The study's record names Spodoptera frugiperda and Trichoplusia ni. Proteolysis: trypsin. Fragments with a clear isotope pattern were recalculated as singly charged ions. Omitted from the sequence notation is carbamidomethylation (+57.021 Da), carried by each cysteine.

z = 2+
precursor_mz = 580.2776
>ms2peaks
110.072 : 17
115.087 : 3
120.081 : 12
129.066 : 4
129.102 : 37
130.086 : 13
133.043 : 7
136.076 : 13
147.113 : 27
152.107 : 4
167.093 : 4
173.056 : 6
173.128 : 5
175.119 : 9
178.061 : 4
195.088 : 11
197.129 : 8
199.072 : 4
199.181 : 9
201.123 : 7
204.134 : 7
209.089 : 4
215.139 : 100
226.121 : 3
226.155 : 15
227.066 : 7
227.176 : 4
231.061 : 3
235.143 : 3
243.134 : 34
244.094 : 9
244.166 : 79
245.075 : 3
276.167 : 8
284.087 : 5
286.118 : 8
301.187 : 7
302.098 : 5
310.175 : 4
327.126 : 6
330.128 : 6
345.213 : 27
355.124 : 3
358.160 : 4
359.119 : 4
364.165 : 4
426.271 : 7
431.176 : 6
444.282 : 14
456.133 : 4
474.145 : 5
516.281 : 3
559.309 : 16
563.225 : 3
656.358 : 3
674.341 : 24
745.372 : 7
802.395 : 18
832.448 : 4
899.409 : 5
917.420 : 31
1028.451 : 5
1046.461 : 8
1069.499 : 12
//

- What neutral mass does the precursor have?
  Neutral mass: 1158.541 Da; formula: (m/z − 1.00728) × 2.

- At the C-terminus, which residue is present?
  Lysine (K)

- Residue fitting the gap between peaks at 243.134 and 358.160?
  The match is aspartate (D): gap 115.026, residue mass 115.027.

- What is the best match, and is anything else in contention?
  LEDGAN[Deamidated]DVTPK (secure, 99%)

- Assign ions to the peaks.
  215.139 → a2+
244.166 → y2+
129.102 → y1-H2O+
243.134 → b2+
917.420 → y9+
147.113 → y1+
345.213 → y3+
674.341 → y6+
802.395 → y8+
559.309 → y5+
226.155 → y2-H2O+
444.282 → y4+
130.086 → y1-NH3+
244.094 → int(DGA)
1046.461 → y10+
201.123 → int(VT)
426.271 → y4-H2O+
745.372 → y7+
227.066 → int(ED-H2O)
173.056 → int(DG)
431.176 → int(N[Deamidated]DVT)
330.128 → int(N[Deamidated]DV)
899.409 → y9-H2O+
284.087 → int(EDG-H2O)
173.128 → int(VT-CO)
1028.451 → y10-H2O+
302.098 → int(EDG)
358.160 → b3+
359.119 → int(DGAN[Deamidated])
129.066 → int(GA)
245.075 → int(ED)
231.061 → int(N[Deamidated]D)

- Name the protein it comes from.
  Nucleolar protein 58 (SFRICE_027151, A0A2H1X0C1, Spodoptera frugiperda), residues 462 to 472; the same sequence is also encoded elsewhere (other genes: 1).

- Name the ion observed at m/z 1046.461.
  m/z 1046.461 is y10+: the last 10 residues (EDGANDVTPK), charge 1+.